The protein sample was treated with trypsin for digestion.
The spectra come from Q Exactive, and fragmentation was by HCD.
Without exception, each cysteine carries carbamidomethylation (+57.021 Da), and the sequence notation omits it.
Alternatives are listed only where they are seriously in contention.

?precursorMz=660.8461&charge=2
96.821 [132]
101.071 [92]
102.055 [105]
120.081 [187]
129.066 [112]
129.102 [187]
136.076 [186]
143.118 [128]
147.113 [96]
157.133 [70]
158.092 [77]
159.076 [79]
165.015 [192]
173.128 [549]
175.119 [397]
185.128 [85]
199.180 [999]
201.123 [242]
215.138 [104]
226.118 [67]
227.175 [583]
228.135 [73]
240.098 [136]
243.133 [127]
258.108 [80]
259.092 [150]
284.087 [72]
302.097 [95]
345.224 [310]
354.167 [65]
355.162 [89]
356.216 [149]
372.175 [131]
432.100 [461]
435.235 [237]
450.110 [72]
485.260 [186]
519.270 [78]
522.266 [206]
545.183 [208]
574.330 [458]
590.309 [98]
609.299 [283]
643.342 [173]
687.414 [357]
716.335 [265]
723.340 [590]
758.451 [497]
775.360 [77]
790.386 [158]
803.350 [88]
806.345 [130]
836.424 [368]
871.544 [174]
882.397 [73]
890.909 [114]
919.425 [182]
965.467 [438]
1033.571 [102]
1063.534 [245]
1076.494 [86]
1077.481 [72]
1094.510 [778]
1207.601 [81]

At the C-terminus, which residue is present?
Residue: arginine (R).

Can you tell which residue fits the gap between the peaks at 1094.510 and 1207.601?
Gap: 113.091 | Match: leucine or isoleucine (L/I) | Residue mass: 113.084

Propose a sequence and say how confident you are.
LLEELNSSPYR
Match confidence: 99%

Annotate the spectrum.
175.119 [y1], 435.235 [y3], 522.266 [y4], 609.299 [y5], 723.340 [y6], 836.424 [y7], 965.467 [y8], 1094.510 [y9], 1207.601 [y10], 227.175 [b2], 356.216 [b3], 485.260 [b4], 158.092 [y1-NH3], 1076.494 [y9-H2O], 1077.481 [y9-NH3], 199.180 [a2], 215.138 [int(LE-CO)], 228.135 [int(LN)], 243.133 [int(LE)], 259.092 [int(EE)], 354.167 [int(LEE-H2O)], 372.175 [int(LEE)], 102.055 [immonium E], 136.076 [immonium Y]